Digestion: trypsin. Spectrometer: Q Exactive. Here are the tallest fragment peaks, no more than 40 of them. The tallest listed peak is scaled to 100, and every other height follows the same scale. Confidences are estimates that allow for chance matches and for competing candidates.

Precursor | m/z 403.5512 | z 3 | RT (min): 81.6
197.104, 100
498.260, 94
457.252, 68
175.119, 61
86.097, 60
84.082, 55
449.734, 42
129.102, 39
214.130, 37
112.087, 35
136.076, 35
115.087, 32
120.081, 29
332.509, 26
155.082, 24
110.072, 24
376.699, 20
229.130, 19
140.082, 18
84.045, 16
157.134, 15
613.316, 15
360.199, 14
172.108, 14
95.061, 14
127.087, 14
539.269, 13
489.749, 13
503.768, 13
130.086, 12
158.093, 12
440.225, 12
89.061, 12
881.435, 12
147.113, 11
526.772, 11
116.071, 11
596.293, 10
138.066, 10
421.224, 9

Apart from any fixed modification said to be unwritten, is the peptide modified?
No modification to report.

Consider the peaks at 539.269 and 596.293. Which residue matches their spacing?
That is a gap of 57.024, so it matches glycine (G) (residue mass 57.021).

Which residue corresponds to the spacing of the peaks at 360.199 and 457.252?
The residue matching the gap of 97.053 is proline (P), residue mass 97.053.

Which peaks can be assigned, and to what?
| m/z | ion |
|---|---|
| 84.045 | immonium Q-NH3 |
| 112.087 | immonium R-NH3 |
| 127.087 | internal PG-CO |
| 155.082 | internal PG |
| 158.093 | y1-NH3 |
| 175.119 | y1 |
| 197.104 | b2-NH3 |
| 214.130 | b2 |
| 229.130 | y4++ |
| 332.509 | y11+++ |
| 360.199 | y3 |
| 376.699 | b9++ |
| 421.224 | y9++ |
| 440.225 | y4-NH3 |
| 449.734 | y10++ |
| 457.252 | y4 |
| 489.749 | y11-NH3++ |
| 498.260 | y11++ |
| 539.269 | b7 |
| 596.293 | b8 |
| 881.435 | y10-NH3 |

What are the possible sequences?
GRPGGGGGRPGQR (confident, 99%)